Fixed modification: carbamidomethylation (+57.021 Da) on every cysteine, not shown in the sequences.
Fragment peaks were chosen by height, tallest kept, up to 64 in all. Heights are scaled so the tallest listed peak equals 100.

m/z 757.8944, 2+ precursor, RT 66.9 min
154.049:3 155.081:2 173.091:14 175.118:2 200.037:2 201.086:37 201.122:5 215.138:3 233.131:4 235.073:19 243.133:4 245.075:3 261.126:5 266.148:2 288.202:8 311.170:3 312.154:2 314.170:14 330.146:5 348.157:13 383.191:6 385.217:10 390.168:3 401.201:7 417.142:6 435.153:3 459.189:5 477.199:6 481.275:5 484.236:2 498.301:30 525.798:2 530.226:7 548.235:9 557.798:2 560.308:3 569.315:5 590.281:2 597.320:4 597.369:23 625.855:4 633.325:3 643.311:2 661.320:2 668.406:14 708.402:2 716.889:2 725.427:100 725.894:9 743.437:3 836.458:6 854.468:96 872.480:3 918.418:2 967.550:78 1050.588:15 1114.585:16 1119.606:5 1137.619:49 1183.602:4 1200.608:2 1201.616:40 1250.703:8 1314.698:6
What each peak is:
y1: 175.118
y2: 288.202
y3: 385.217
y4: 498.301
y5: 597.369
y6: 668.406
y7: 725.427
y8: 854.468
y9: 967.550
y10: 1114.585
y10^2: 557.798
y11: 1201.616
y12: 1314.698
b2: 201.086
b3: 314.170
b4: 401.201
b5: 548.235
b6: 661.320
b9: 918.418
y4-NH3: 481.275
y7-NH3: 708.402
y8-H2O: 836.458
y10-CH4SO: 1050.588
y10-CH4SO^2: 525.798
y11-CH4SO: 1137.619
y11-H2O: 1183.602
y12-CH4SO: 1250.703
b4-H2O: 383.191
b5-CH4SO: 484.236
b5-H2O: 530.226
b6-CH4SO: 597.320
b6-H2O: 643.311
a2: 173.091
a6: 633.325
precursor-CH4SO^2: 725.894
internal-IS: 201.122
internal-EI-CO: 215.138
internal-M(+15.99)L-CO: 233.131
internal-SM(+15.99): 235.073
internal-EI: 243.133
internal-M(+15.99)L: 261.126
internal-ISM(+15.99)-H2O: 330.146
internal-ISM(+15.99): 348.157
internal-M(+15.99)LE: 390.168
internal-EISM(+15.99): 477.199
Match: AEISM(+15.99)LEGAVLD(-18.01)IR [high, 90%]
Mods: oxidation on M5 and dehydration on D12
Precursor error: -4.5 ppm
Intensity explained: 92%
Bond coverage: 12 of 13
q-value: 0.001
Protein: Glutathione S-transferase class-mu 26 kDa isozyme (P08515)
Residues: 90-103
Species: Schistosoma japonicum
Observed mass: 1513.774 Da
Order taken from the database: A1-E2

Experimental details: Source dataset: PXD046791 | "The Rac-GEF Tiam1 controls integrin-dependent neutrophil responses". The analysed material came from Mus musculus. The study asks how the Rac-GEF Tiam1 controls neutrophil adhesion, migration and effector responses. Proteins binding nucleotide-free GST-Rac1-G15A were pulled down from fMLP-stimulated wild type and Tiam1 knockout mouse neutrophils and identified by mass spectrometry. The sample: material: neutrophils; treatment: fMLP; bait GST-Rac1-G15A; extract: GST-Rac1-G15A pull-down, high-pH reversed-phase fractions. Proteins were digested with trypsin. Instrument: Orbitrap Fusion Lumos (fragmentation by HCD).